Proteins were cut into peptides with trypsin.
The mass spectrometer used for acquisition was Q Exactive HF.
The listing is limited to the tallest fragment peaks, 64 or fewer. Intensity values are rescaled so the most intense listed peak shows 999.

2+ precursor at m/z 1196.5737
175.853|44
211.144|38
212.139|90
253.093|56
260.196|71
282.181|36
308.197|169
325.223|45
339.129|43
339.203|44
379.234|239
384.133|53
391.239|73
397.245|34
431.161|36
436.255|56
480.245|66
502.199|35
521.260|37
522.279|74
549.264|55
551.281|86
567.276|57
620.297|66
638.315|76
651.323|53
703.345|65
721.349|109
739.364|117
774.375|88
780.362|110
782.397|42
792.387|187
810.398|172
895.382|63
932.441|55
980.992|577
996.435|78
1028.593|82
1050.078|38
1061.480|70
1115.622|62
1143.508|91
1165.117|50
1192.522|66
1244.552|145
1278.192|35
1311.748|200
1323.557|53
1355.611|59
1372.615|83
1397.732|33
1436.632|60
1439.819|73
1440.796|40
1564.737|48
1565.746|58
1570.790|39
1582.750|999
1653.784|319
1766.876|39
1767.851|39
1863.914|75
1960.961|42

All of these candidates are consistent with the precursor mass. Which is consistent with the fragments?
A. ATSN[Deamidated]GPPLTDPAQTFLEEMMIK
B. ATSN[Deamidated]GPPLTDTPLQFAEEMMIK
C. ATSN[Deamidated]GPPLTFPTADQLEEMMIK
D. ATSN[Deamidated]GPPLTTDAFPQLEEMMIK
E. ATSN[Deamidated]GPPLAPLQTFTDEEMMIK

Option E. b and y ions matched in the spectrum: 11 for A, 11 for B, 12 for C, 11 for D and 18 for E.

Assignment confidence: fairly high
What each peak is: y(13) at 1582.75 | y(17)++ at 980.99 | y(14) at 1653.78 | PPLA internal at 379.23 | b(9)-H2O at 792.39 | b(9) at 810.40 | PPL internal at 308.20 | y(10) at 1244.55 | b(8) at 739.36 | y(6) at 780.36 | b(8)-H2O at 721.35 | y(9) at 1143.51 | y(11) at 1372.62 | y(8) at 996.44 | y(16) at 1863.91 | y(4) at 522.28 | y(3) at 391.24 | y(2) at 260.20 | y(7) at 895.38 | y(13)-H2O isotope at 1565.75 | y(5) at 651.32 | y(13)-H2O at 1564.74 | PLQ internal at 339.20 | y(17) at 1960.96 | y(15) at 1766.88 | PL internal at 211.14 | PLA internal at 282.18